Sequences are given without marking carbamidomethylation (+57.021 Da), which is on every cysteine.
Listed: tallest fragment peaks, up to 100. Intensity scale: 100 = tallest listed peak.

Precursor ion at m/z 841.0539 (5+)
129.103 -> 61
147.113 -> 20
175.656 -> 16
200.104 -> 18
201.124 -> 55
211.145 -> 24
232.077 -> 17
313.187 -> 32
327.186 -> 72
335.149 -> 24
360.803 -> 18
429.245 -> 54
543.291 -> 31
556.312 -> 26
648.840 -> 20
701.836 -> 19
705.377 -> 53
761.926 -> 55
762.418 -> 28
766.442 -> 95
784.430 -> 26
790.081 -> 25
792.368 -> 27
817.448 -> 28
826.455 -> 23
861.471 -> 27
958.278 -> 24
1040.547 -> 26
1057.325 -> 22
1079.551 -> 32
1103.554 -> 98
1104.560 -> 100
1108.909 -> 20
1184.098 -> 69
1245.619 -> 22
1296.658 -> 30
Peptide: SSKPGVPLISPPPHHDIYSIEDLAQLIFDLHQINPNAK
ID confidence: 90%
Formula: C192H298N50O56
Theoretical neutral mass: 4200.2008 Da
Precursor error: +7.7 ppm
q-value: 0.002
Order not fixed by the main ion series: S1-V6, I9-D22, A24-Q25, F28-H31, Q32-I33, P35-A37
Annotation: 129.103 y(1)-H2O, 147.113 y(1), 200.104 int(AQ), 201.124 y(2)-NH3, 211.145 int(PL), 313.187 int(SKP), 327.186 b(7)++, 429.245 y(4), 543.291 y(5), 556.312 b(6), 648.840 y(11)++, 705.377 y(12)++, 761.926 y(13)++, 766.442 b(8), 784.430 y(7), 817.448 y(14)-NH3++, 861.471 y(15)++, 1184.098 b(22)++, 1296.658 y(11)

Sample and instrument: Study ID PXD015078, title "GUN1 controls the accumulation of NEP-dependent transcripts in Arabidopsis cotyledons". The origin of the sample is Arabidopsis thaliana. The digest was prepared with trypsin. For these measurements the instrument was Q Exactive.